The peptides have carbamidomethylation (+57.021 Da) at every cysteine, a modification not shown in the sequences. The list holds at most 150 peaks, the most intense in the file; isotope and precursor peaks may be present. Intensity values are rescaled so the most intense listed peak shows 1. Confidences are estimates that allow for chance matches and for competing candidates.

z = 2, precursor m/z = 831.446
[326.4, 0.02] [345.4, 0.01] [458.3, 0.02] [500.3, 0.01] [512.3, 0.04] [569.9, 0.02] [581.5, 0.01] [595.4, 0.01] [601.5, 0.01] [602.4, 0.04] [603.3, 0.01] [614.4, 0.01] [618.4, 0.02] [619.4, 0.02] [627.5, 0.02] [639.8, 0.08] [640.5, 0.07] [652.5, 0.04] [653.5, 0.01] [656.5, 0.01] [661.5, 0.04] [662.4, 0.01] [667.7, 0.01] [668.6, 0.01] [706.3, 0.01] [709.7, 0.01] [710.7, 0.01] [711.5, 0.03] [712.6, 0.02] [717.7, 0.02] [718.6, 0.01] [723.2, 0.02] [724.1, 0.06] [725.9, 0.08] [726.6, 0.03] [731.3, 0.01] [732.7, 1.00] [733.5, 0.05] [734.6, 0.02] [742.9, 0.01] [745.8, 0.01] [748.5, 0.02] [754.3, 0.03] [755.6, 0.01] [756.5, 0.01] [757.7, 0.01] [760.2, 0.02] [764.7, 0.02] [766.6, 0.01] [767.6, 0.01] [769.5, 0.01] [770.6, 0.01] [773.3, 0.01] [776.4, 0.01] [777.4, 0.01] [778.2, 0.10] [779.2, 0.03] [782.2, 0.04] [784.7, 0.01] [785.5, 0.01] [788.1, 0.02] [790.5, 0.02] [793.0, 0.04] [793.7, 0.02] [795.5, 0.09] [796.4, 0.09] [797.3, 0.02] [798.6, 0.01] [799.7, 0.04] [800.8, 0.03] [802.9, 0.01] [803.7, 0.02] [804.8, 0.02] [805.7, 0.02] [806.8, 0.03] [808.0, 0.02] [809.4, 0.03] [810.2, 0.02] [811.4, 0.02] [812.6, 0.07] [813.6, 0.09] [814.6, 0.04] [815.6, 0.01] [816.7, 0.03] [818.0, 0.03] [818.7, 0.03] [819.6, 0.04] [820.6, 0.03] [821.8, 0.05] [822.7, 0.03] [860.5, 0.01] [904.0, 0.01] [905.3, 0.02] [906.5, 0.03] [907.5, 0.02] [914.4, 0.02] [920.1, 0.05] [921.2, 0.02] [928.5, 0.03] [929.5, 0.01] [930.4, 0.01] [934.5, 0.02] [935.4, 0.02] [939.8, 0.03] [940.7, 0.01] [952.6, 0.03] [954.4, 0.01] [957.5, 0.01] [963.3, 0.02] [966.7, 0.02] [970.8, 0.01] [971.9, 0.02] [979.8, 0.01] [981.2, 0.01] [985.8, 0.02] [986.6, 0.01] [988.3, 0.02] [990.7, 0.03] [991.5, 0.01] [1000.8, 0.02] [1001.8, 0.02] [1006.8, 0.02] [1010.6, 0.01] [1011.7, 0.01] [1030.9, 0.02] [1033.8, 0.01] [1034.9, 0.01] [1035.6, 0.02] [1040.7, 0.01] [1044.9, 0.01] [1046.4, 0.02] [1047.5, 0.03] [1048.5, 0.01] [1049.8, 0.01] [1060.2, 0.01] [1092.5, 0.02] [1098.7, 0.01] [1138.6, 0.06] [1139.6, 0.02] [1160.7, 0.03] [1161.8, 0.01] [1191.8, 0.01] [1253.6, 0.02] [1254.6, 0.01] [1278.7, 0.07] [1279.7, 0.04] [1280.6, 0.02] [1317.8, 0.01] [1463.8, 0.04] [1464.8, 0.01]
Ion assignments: y11(2+) 627.5 | y6 652.5 | y6 M+1 653.5 | y13(2+) 732.7 | a7 796.4 | y9 952.6 | y10 1138.6 | y10 M+1 1139.6 | y13 1463.8 | y13 M+1 1464.8
Candidates, best first:
- VVPLDWNGEGHIGLR [probable]
Modified residues: none | Intensity explained: 29% | Protein match: Contactin associated protein-like 2 (Cntnap2, E9QNF7) | Protein's organism: Mus musculus

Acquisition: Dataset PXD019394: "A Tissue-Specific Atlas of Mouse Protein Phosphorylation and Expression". Organism of origin: Mus musculus. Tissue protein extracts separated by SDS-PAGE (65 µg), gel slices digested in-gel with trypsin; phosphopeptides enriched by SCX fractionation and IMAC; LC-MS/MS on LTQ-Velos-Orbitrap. The sample: run type: fraction series; material: brain; extract: whole proteome, in-gel tryptic digest; fraction: 3. Proteins were subjected to digestion with trypsin. The data were collected using CID fragmentation. The fragment scans are low resolution (about ±0.5 m/z).